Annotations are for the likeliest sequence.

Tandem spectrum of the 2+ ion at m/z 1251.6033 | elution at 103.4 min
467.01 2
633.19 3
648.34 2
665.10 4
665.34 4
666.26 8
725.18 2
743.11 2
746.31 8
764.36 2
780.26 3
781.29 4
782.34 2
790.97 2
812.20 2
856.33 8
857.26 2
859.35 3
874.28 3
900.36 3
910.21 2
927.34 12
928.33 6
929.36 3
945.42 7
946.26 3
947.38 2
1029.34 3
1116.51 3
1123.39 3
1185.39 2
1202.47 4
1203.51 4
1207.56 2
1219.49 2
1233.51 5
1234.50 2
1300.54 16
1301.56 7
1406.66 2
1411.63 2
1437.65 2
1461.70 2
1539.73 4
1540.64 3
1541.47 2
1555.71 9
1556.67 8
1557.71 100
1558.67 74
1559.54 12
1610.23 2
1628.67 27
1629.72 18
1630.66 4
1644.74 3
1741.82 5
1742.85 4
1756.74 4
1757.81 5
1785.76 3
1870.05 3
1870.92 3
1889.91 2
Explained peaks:
633.19 → y6+
746.31 → y7+
856.33 → b7-H2O+
859.35 → y8+
874.28 → b7+
927.34 → b8-H2O+
945.42 → b8+
946.26 → b8+ M+1
1116.51 → y11+
1202.47 → b10+
1203.51 → y12+
1300.54 → y13+
1301.56 → y13+ M+1
1539.73 → y15-H2O+
1557.71 → y15+
1558.67 → y15+ M+1
1628.67 → y16+
1629.72 → y16+ M+1
1741.82 → y17+
1742.85 → y17+ M+1
1756.74 → b16+
1757.81 → b16+ M+1
1870.92 → y18-H2O+
First choice: TYDFSFLAPC(+57.02)PSSGLIINGEADK 0.90
Modifications: carbamidomethylation on C10
Chemical formula: C112H168N26O37S
Monoisotopic mass: 2501.1784 Da
Bonds covered: 9 of 22
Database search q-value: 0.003
Peptide ends: one end was not made by the enzyme
Order not fixed by the main ion series: T1-F6, P9-C10, S13-L15, N18-K23

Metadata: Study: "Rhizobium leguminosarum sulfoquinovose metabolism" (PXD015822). The sample is from Rhizobium cf. leguminosarum. Whole-cell lysates in SDS buffer, acetone precipitation, urea/thiourea resuspension, TCEP reduction, chloroacetamide alkylation, overnight trypsin digestion, C18 StageTip cleanup; label-free DDA on LTQ Orbitrap Elite. Conditions of this sample: material: whole cell lysate; treatment: sulfoquinovose. Digestion enzyme: trypsin. The peptide ions were fragmented by CID; the mass spectrometer was LTQ Orbitrap Elite. The fragment scans are low resolution (about ±0.5 m/z).